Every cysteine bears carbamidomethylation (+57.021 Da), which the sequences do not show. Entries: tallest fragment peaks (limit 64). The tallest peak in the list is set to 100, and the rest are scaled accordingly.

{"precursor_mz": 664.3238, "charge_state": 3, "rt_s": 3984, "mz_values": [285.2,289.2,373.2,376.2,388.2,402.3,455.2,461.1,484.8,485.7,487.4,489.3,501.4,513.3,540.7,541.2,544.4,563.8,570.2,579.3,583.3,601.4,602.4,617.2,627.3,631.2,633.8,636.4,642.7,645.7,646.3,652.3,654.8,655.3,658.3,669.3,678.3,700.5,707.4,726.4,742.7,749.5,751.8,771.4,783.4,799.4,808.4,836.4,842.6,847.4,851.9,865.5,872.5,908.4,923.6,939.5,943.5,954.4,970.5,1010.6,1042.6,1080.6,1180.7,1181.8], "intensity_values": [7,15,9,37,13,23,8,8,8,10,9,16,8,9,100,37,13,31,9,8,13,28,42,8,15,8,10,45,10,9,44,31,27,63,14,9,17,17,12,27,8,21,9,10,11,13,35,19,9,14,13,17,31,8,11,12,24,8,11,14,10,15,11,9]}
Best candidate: M[Oxidation]IHESVSGPATGTAFLSNR
Posterior probability: 99%
Modifications: oxidation on M1; Chemical formula: C84H135N25O29S; Calculated monoisotopic mass: 1989.9578 Da; Matched intensity: 30%; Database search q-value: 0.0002; From protein: PSI domain-containing protein (AB1Y20_002843, A0AB34JA34); Position in protein: 1573-1591; Protein's organism: Prymnesium parvum; Precursor neutral mass: 1989.950 Da
Ion assignments:
289.2,y2
376.2,y3
489.3,y4
636.4,y5
707.4,y6
808.4,y7
865.5,y8
954.4,b9
513.3,b10++
563.8,b11++
678.3,b14++
751.8,b15++
851.9,b17++
847.4,y8-H2O
583.3,b12-H2O++
633.8,b13-H2O++
669.3,b14-H2O++
742.7,b15-H2O++
799.4,b16-H2O++
658.3,precursor-H2O+++

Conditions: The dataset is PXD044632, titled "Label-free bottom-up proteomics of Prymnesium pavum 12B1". organism=Prymnesium parvum. Experimental condition: strain: 12B1; material: lyophilized cell pellet; extract: tryptic peptides (urea/SDS lysate). Proteins were subjected to digestion with trypsin. The peptide ions were fragmented by CID; the mass spectrometer was Orbitrap Fusion. The fragment scans are low resolution (about ±0.5 m/z).